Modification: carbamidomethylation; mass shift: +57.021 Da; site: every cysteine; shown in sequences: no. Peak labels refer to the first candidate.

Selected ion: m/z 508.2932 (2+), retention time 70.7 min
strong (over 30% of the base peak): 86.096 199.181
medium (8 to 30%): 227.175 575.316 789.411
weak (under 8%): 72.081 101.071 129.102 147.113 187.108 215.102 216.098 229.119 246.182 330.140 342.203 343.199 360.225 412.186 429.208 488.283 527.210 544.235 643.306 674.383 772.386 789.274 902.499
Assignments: 147.113 (y1 +K) | 246.182 (y2 +V) | 360.225 (y3 +N) | 488.283 (y4 +Q) | 575.316 (y5 +S) | 674.383 (y6 +V) | 789.411 (y7 +D) | 902.499 (y8 +I) | 227.175 (b2 +LI) | 342.203 (b3 +D) | 129.102 (y1-H2O) | 343.199 (y3-NH3) | 772.386 (y7-NH3) | 199.181 (a2) | 187.108 (VS internal) | 215.102 (DV internal) | 216.098 (SQ internal) | 229.119 (ID internal) | 330.140 (SQN internal) | 429.208 (VSQN internal) | 72.081 (immonium V) | 86.096 (immonium L/I) | 101.071 (immonium Q)
Matches:
1. LIDVSQNVK [firm]
Chemical formula: C44H78N12O15
Error: +0.9 ppm
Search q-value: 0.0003
Species: Helicobacter pylori
Order not shown by the fragments: none

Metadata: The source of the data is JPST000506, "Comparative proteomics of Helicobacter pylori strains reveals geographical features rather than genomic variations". Recorded for this sample: organism: Helicobacter pylori. Digestion of the proteins employed trypsin.